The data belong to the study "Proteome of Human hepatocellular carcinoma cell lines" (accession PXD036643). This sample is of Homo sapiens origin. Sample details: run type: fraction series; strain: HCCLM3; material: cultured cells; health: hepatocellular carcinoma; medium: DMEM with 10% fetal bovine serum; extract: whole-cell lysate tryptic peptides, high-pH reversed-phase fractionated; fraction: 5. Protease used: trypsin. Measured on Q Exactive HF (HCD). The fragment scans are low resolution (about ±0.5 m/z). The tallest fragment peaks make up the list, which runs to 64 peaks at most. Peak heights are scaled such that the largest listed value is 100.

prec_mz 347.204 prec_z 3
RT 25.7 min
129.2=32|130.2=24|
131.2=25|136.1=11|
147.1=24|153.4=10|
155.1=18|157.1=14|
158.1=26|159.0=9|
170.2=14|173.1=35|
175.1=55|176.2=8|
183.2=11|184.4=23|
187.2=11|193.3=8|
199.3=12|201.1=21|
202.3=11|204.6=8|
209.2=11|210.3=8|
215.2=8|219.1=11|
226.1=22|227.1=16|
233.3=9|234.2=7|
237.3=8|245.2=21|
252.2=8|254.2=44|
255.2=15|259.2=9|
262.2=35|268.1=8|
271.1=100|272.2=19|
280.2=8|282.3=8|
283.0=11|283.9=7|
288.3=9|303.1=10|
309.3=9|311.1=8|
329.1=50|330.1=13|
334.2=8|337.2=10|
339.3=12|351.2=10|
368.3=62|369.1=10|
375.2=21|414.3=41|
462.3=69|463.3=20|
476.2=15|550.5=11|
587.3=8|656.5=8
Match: NRPPLSLSR
Estimated probability: 99%
Modifications: none | Chemical formula: C44H78N16O13 | Calculated monoisotopic mass: 1038.5934 Da | Explained intensity: 39% | Bonds covered: 7 of 8 | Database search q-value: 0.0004 | Neutral mass: 1038.590 Da | Specificity: one end was not made by the enzyme | Residues whose order the peaks leave open: N1-R2
Fragment annotation:
y1: 175.1
y2: 262.2
y3: 375.2
y4: 462.3
y5^2+: 288.3
b2: 271.1
b2^2+: 136.1
b3: 368.3
b4^2+: 233.3
y1-H2O: 157.1
y1-NH3: 158.1
b2-NH3: 254.2
b3-NH3: 351.2
b3 13C: 369.1